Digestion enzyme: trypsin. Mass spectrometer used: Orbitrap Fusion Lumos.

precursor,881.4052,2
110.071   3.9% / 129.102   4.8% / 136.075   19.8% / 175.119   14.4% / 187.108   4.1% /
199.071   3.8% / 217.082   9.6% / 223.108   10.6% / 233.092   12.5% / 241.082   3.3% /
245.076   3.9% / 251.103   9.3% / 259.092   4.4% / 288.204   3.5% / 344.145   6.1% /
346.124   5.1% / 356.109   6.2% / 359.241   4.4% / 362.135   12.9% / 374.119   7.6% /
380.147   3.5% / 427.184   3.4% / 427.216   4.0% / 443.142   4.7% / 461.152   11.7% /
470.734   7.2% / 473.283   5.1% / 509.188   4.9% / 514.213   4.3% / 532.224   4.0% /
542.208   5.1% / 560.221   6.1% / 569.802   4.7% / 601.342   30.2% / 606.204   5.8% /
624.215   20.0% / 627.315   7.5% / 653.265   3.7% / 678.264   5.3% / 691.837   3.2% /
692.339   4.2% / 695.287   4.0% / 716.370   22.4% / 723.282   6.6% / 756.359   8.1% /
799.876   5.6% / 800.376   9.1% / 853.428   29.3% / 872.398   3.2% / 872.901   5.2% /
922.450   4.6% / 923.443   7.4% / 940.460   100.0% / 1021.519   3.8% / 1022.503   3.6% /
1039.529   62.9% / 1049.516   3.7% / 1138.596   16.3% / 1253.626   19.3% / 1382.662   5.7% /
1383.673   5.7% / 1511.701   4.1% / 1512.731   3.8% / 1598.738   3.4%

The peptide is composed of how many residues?
Number of residues: 15.

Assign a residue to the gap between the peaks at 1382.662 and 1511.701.
A residue mass of 129.043, that of glutamate (E), matches the observed gap of 129.039.

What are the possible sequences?
YSEEDVVSHDQNAIR (confidence 0.99)

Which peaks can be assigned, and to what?
ion	m/z
imm H	110.071
imm Y	136.075
y1	175.119
internal VS	187.108
internal SE-18	199.071
internal SE	217.082
a2	223.108
b2-18	233.092
internal EE-18	241.082
internal ED	245.076
b2	251.103
internal EE	259.092
y2	288.204
internal EDV	344.145
internal SEE	346.124
internal EED-18	356.109
y3	359.241
b3-18	362.135
internal EED	374.119
b3	380.147
y7(2+)	427.216
internal SEED	461.152
y8(2+)	470.734
y4	473.283
b4	509.188
y10(2+)	569.802
y5	601.342
b5-18	606.204
b5	624.215
y11(2+)	627.315
y12(2+)	691.837
y12(2+) isotope	692.339
a6	695.287
y6	716.370
b6	723.282
y13(2+)	756.359
y14(2+)	799.876
y14(2+) isotope	800.376
y7	853.428
precursor-18(2+)	872.398
precursor-17(2+)	872.901
y8-18	922.450
y8	940.460
y9-18	1021.519
y9-17	1022.503
y9	1039.529
y10	1138.596
y11	1253.626
y12	1382.662
y12 isotope	1383.673
y13	1511.701
y14	1598.738

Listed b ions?
b2, b3, b4, b5 and b6.

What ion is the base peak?
mz=940.460; ion=y8; description=the last 8 residues (SHDQNAIR), charge 1+

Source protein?
Thymidine kinase (tdk, A0A2A6EC20), residues 57 to 71.

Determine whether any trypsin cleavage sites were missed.
Missed cleavages: none.